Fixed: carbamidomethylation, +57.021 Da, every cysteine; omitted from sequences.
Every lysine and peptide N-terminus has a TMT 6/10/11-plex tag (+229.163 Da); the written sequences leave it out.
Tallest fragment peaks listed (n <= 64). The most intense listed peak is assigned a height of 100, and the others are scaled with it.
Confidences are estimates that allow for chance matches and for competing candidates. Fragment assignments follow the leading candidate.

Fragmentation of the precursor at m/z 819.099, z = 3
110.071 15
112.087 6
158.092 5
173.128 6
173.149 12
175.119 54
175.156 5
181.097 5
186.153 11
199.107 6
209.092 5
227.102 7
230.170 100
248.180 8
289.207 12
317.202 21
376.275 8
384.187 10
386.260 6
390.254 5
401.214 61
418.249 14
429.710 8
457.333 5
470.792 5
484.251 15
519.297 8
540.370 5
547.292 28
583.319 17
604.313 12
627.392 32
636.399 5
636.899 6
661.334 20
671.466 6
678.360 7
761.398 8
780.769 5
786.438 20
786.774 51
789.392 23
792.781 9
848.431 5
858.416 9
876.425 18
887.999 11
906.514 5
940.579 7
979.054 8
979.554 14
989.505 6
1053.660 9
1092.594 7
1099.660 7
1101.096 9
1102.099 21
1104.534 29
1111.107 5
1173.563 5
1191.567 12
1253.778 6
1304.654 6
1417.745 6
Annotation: y1 175.119, y3 401.214, b1 317.202, b2 418.249, b3 547.292, b4 604.313, b5 661.334, b6 789.392, b7 876.425, b8 989.505, b9 1104.534, b10 1191.567, b11 1304.654, b12 1417.745, b13++ 887.999, y1-NH3 158.092, y3-NH3 384.187, y4-H3PO4 484.251, y5-H3PO4 583.319, y6-H3PO4 940.579, y6-H3PO4++ 470.792, y7-H3PO4 1053.660, y9-H3PO4 1253.778, y9-H3PO4++ 627.392, b7-H2O 858.416, b10-H2O 1173.563, b15-H3PO4++ 979.054, a1 289.207, a2 390.254, a3 519.297, a6 761.398, a7 848.431, precursor-H3PO4+++ 786.438, int. PE-CO 199.107, int. PE-H2O 209.092, int. PE 227.102, int. KV 457.333, int. SLIK 671.466, Imm-R-NH3 112.087, intact tag 230.170, precursor-H3PO4+++ isotope 786.774, b15-H3PO4++ isotope 979.554
Candidate: STEGGQSLDSLIKVT[+79.9663]PER 0.99
PTMs: phosphorylation on T15; Formula: C96[13C]8H178N25[15N]2O38P; Monoisotopic mass: 2454.2773 Da; Source protein: Sciellin (SCEL, O95171); Location: 423-440; Taxon: Homo sapiens; Observed mass: 2454.275 Da; Order taken from the database: V14-T15, P16-E17

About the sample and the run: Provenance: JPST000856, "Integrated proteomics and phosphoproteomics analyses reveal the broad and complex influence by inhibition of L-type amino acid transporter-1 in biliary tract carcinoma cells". The sample was prepared from Homo sapiens. Sample details: strain: HuCCT1; material: biliary tract cancer cells; extract: IMAC phosphopeptide enrichment. The proteins underwent trypsin digestion. Spectra from Q Exactive.